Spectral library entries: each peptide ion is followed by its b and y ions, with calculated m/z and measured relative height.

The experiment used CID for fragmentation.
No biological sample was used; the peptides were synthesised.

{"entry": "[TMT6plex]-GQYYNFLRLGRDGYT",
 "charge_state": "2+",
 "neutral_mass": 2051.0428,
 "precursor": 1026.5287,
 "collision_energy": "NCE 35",
 "mass_to_charge": [415.250, 578.314, 611.278, 636.340, 668.300, 692.882, 721.393, 737.875, 741.377, 781.384, 799.444, 819.407, 855.420, 856.957, 883.436, 885.468, 937.485, 967.000, 1002.488, 1115.572, 1197.637, 1271.673, 1311.680, 1384.757, 1441.779],
 "abundance": [40, 40, 10, 40, 40, 10, 40, 20, 50, 80, 290, 30, 80, 999, 20, 80, 30, 260, 70, 50, 10, 40, 10, 20, 40],
 "annotation": ["b2", "b3", "y5", "b8(2+)", "y6", "b9(2+)", "b10(2+)", "y12(2+)", "b4", "y7", "b11(2+)", "y13(2+)", "b5", "b12(2+)", "y14(2+)", "b13(2+)", "y8", "b14(2+)", "b6", "b7", "y10", "b8", "y11", "b9", "b10"]}

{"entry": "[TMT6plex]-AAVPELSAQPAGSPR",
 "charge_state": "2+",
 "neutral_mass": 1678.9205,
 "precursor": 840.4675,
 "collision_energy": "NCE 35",
 "mass_to_charge": [301.207, 372.244, 471.313, 584.315, 697.408, 712.374, 783.411, 810.492, 870.443, 897.524, 968.561, 983.527, 1096.620, 1112.569, 1209.622, 1264.710, 1308.691, 1379.728, 1408.763],
 "abundance": [130, 310, 430, 80, 70, 20, 30, 30, 60, 20, 20, 90, 100, 20, 999, 10, 80, 80, 20],
 "annotation": ["b1", "b2", "b3", "y6", "b5", "y7", "y8", "b6", "y9", "b7", "b8", "y10", "b9", "y11", "y12", "b11", "y13", "y14", "b13"]}

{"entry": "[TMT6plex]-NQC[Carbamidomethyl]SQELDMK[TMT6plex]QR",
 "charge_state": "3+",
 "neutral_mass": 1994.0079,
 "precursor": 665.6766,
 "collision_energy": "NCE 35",
 "mass_to_charge": [303.178, 330.721, 344.213, 396.242, 453.755, 472.272, 510.297, 574.818, 632.302, 638.848, 682.364, 719.334, 762.379, 791.476, 826.408, 846.926, 847.393, 906.503, 910.955, 976.436, 1019.587, 1089.520, 1148.630, 1204.547, 1335.587],
 "abundance": [40, 30, 91, 999, 91, 131, 504, 81, 212, 172, 91, 131, 151, 161, 141, 192, 373, 101, 404, 313, 40, 50, 30, 474, 20],
 "annotation": ["y2", "y3(2+)", "b1", "y4(2+)", "y5(2+)", "b2", "y6(2+)", "y7(2+)", "b3", "y8(2+)", "y9(2+)", "b4", "y10(2+)", "y4", "y11(2+)", "b10(2+)", "b5", "y5", "b11(2+)", "b6", "y6", "b7", "y7", "b8", "b9"]}

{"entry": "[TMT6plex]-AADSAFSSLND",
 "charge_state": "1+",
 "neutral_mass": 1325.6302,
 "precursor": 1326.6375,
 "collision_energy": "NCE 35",
 "mass_to_charge": [372.244, 487.271, 574.303, 645.341, 792.409, 840.373, 879.441, 966.473, 1026.438, 1079.557, 1193.600],
 "abundance": [20, 739, 290, 519, 719, 10, 539, 480, 10, 490, 999],
 "annotation": ["b2", "b3", "b4", "b5", "b6", "y8", "b7", "b8", "y10", "b9", "b10"]}

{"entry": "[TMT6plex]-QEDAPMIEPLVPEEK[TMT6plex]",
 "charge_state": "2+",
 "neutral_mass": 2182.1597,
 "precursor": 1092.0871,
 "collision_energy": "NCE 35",
 "mass_to_charge": [358.229, 376.276, 487.271, 505.318, 602.298, 634.361, 673.335, 731.414, 770.388, 830.482, 901.429, 943.566, 1014.513, 1040.619, 1143.555, 1169.661, 1282.746, 1353.692, 1413.786, 1452.761, 1510.839, 1581.876, 1678.856, 1696.903, 1807.899, 1825.945],
 "abundance": [40, 70, 90, 110, 609, 20, 250, 999, 30, 70, 110, 20, 260, 450, 430, 140, 60, 120, 20, 509, 240, 270, 30, 40, 30, 20],
 "annotation": ["b1", "y1", "b2", "y2", "b3", "y3", "b4", "y4", "b5", "y5", "b6", "y6", "b7", "y7", "b8", "y8", "y9", "b10", "y10", "b11", "y11", "y12", "b13", "y13", "b14", "y14"]}

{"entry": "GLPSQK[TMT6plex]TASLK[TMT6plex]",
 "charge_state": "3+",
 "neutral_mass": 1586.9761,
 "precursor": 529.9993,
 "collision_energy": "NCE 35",
 "mass_to_charge": [376.276, 420.761, 471.285, 483.256, 489.360, 506.803, 550.319, 553.371, 576.392, 606.861, 617.400, 647.429, 660.916, 709.443, 748.477, 840.514],
 "abundance": [440, 200, 240, 40, 400, 719, 240, 80, 999, 240, 80, 240, 40, 320, 200, 40],
 "annotation": ["y1", "b6(2+)", "b7(2+)", "b5", "y2", "b8(2+)", "b9(2+)", "y6(2+)", "y3", "b10(2+)", "y7(2+)", "y4", "y8(2+)", "y9(2+)", "y5", "b6"]}

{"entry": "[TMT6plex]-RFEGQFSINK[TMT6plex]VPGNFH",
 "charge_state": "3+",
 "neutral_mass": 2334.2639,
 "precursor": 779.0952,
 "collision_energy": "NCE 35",
 "mass_to_charge": [303.145, 331.695, 386.271, 417.188, 474.210, 497.769, 533.340, 541.285, 571.262, 597.827, 627.861, 654.849, 662.382, 670.331, 671.377, 719.404, 744.912, 833.477, 837.452, 847.462, 883.012, 931.538, 960.049, 975.507, 994.531, 1017.070, 1027.589, 1081.563, 1090.604, 1141.632, 1194.647],
 "abundance": [20, 10, 10, 20, 10, 10, 10, 40, 340, 20, 10, 20, 60, 40, 40, 20, 20, 460, 30, 20, 999, 10, 50, 10, 20, 280, 20, 50, 480, 30, 20],
 "annotation": ["y2", "b3(2+)", "b1", "y3", "y4", "b6(2+)", "b2", "b7(2+)", "y5", "b8(2+)", "y9(2+)", "b9(2+)", "b3", "y6", "y10(2+)", "b4", "y11(2+)", "b10(2+)", "y13(2+)", "b5", "b11(2+)", "b12(2+)", "b13(2+)", "y15(2+)", "b6", "b14(2+)", "y7", "b7", "b15(2+)", "y8", "b8"]}